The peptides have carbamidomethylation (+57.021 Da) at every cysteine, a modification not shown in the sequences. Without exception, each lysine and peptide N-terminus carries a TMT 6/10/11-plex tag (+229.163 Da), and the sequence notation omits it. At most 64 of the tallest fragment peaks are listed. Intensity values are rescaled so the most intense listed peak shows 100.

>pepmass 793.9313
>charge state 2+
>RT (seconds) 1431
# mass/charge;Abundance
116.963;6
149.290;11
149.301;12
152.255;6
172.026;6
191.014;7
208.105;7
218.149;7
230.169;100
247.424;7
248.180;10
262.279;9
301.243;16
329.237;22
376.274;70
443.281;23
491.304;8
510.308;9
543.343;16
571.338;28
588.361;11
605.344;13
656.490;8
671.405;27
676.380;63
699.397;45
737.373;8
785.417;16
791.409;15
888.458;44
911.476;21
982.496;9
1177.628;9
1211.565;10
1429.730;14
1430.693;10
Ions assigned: 230.169: intact tag, 301.243: a1, 329.237: b1, 376.274: y1, 443.281: b2, 491.304: y2, 543.343: a3, 571.338: b3, 605.344: y3, 671.405: a4, 676.380: y4, 699.397: b4, 785.417: p-NH3++, 791.409: y5, 888.458: y6, 911.476: b6
Interpretation: VNQQPN(+0.98)ANDK, 0.99
Formula: C61[13C]8H113N17[15N]2O23; Backbone bonds with an ion: 9 of 9; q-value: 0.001; Source protein: Ubiquitin carboxyl-terminal hydrolase 14 (Usp14, Q9JMA1); Measured neutral mass: 1585.848 Da; Residues whose order the peaks leave open: none

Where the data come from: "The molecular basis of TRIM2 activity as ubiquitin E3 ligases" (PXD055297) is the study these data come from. Organisms in this study: Homo sapiens and Mus musculus. Sample conditions: method: TMT isobaric labelling, high pH reversed-phase fractionation, nanoLC-MS/MS DDA; fraction: fraction 7. The digest was prepared with trypsin. Peptides were fragmented with HCD.